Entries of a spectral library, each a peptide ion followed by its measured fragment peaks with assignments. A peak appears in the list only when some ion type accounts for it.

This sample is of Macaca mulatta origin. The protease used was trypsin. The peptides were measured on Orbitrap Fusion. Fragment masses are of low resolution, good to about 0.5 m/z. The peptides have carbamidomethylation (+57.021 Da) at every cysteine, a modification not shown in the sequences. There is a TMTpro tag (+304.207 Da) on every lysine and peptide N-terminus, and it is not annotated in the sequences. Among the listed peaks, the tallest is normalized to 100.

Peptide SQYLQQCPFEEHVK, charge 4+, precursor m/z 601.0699
342.20 [9] [b3++], 450.58 [11] [y8+++], 451.33 [5] [y1], 462.77 [19] [b5++], 493.56 [17] [y9+++], 520.27 [22] [b2],
521.30 [4] [b2 M+1], 535.92 [35] [y10+++], 573.64 [18] [y11+++], 595.29 [42] [y7++], 606.84 [5] [b7++], 675.34 [72] [y8++],
683.35 [100] [b3], 739.38 [89] [y9++], 796.42 [32] [b4], 797.40 [11] [b4 M+1], 803.41 [67] [y10++], 859.96 [4] [y11++],
924.41 [9] [b5], 1052.56 [5] [b6]
Probability: 99%